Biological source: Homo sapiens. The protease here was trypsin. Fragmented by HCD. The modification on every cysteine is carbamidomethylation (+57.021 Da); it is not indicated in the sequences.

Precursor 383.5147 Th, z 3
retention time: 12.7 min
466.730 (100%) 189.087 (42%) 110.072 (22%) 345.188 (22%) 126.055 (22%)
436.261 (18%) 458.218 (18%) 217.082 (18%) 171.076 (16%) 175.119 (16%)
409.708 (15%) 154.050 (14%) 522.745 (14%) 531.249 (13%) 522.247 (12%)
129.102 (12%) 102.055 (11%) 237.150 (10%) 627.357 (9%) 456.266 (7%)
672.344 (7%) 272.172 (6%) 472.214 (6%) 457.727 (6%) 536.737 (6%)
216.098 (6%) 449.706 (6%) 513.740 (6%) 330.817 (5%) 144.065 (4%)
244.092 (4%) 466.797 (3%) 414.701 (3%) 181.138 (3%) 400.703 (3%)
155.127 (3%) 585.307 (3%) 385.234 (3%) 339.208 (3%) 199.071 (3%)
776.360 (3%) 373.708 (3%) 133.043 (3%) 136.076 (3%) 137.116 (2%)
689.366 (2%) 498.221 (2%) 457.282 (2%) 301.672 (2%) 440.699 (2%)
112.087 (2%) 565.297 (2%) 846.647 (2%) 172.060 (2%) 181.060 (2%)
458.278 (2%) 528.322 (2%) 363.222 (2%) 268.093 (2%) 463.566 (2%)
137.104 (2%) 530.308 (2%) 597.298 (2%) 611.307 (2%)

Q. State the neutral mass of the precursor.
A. 1147.522 Da. Working: subtract the proton mass 1.00728 from the m/z, then multiply by 3.

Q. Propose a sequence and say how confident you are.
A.
1. SENESEAARR (0.99)

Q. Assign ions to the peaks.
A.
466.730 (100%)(y8++) 189.087 (42%)(a2+) 110.072 (22%)(?) 345.188 (22%)(y6++) 126.055 (22%)(?)
436.261 (18%)(?) 458.218 (18%)(y8-NH3++) 217.082 (18%)(b2+) 171.076 (16%)(?) 175.119 (16%)(y1+)
409.708 (15%)(y7++) 154.050 (14%)(?) 522.745 (14%)(y9-H2O++ isotope) 531.249 (13%)(y9++) 522.247 (12%)(y9-H2O++)
129.102 (12%)(?) 102.055 (11%)(immonium E) 237.150 (10%)(y4++) 627.357 (9%)(?) 456.266 (7%)(y4-NH3+)
672.344 (7%)(y6-NH3+) 272.172 (6%)(?) 472.214 (6%)(?) 457.727 (6%)(y8-H2O++) 536.737 (6%)(?)
216.098 (6%)(internal EN-CO) 449.706 (6%)(?) 513.740 (6%)(?) 330.817 (5%)(?) 144.065 (4%)(?)
244.092 (4%)(internal EN) 466.797 (3%)(?) 414.701 (3%)(?) 181.138 (3%)(?) 400.703 (3%)(y7-H2O++)
155.127 (3%)(?) 585.307 (3%)(y5-NH3+) 385.234 (3%)(y3-NH3+) 339.208 (3%)(?) 199.071 (3%)(b2-H2O+)
776.360 (3%)(?) 373.708 (3%)(?) 133.043 (3%)(?) 136.076 (3%)(?) 137.116 (2%)(?)
689.366 (2%)(y6+) 498.221 (2%)(?) 457.282 (2%)(?) 301.672 (2%)(y5++) 440.699 (2%)(?)
112.087 (2%)(immonium R-NH3) 565.297 (2%)(?) 846.647 (2%)(?) 172.060 (2%)(?) 181.060 (2%)(?)
458.278 (2%)(?) 528.322 (2%)(?) 363.222 (2%)(?) 268.093 (2%)(?) 463.566 (2%)(?)
137.104 (2%)(?) 530.308 (2%)(?) 597.298 (2%)(?) 611.307 (2%)(?)

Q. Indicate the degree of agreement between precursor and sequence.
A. The deviation from the calculated m/z of 383.5145 is +0.4 ppm.

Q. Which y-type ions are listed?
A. y1, y4, y5, y6, y7, y8 and y9.

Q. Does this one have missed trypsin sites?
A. Count: 1. Location: after R9.